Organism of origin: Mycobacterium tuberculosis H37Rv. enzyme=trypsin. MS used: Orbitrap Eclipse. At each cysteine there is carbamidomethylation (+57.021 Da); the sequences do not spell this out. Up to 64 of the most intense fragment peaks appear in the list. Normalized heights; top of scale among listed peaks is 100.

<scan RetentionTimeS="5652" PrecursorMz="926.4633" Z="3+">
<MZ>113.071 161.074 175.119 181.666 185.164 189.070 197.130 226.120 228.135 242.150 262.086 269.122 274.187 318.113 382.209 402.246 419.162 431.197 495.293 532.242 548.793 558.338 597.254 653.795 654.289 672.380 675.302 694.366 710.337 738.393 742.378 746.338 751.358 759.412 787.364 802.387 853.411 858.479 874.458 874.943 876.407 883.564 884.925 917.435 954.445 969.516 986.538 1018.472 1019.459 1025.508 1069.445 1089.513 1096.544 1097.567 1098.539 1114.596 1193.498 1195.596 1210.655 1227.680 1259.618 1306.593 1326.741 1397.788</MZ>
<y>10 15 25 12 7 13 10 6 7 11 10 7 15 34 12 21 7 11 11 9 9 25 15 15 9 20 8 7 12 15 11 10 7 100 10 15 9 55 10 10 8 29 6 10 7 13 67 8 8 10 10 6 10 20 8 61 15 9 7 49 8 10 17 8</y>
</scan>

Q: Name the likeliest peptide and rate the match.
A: GMEITSSVADSSQSAVLQQVSNGVQVR (prob. 99%)

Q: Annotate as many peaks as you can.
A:
759.412: y7
986.538: y9
1114.596: y10
858.479: y8
1227.680: y11
318.113: b3
558.338: y5
175.119: y1
402.246: y3
672.380: y6
1097.567: y10-NH3
1326.741: y12
274.187: y2
161.074: a2
969.516: y9-NH3
189.070: b2
431.197: b4
242.150: int. LQ
742.378: y7-NH3
787.364: b8-H2O
532.242: b5
548.793: y10-H2O^2
1397.788: y13
876.407: b9
1210.655: y11-NH3
228.135: int. QV

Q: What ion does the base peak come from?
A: m/z 759.412 is assigned as y7, that is, the last 7 residues (SNGVQVR), charge 1+.